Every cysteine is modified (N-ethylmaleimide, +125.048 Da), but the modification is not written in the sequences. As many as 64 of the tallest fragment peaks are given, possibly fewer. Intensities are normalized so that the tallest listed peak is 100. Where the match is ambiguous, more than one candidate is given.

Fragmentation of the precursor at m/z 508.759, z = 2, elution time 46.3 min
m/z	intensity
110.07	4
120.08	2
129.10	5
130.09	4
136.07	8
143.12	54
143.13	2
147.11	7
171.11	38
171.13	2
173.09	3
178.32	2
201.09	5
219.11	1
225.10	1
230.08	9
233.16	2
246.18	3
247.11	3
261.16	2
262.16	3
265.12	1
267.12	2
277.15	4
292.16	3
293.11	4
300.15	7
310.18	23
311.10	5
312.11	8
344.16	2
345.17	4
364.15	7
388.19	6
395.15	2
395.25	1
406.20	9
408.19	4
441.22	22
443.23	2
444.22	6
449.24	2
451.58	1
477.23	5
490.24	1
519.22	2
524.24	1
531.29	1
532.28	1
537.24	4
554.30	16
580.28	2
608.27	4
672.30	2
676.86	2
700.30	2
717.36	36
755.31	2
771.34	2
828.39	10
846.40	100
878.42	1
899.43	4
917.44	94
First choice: VAEYLMYK
Confidence: 0.99
Next best: n/a
PTMs: none
Formula: C48H73N9O13S
Share of listed intensity explained: 84%
Cleavages seen: 7 of 7
Measured neutral mass: 1015.503 Da
Order not fixed by the main ion series: none
Peak identities: y1-18 (129.10); y1-17 (130.09); Imm-Y (136.07); a2 (143.12); y1 (147.11); b2 (171.11); int. AE-28 (173.09); int. AE (201.09); int. EY-28 (265.12); int. YL (277.15); y2-18 (292.16); int. EY (293.11); b3 (300.15); y2 (310.18); int. AEY (364.15); int. EYL-18 (388.19); int. EYL (406.20); int. YLM (408.19); y3 (441.22); int. AEYL (477.23); int. EYLM (537.24); y4 (554.30); y5 (717.36); y6-18 (828.39); y6 (846.40); y7-18 (899.43); y7 (917.44)

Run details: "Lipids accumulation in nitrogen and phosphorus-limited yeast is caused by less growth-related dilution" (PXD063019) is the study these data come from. The study covers Yarrowia lipolytica and Rhodotorula toruloides. Sample details: strain: IFO0880; material: cells; method: label-free data-dependent acquisition, Orbitrap Fusion Lumos. Digestion was done with trypsin. Note that fragmentation was by HCD.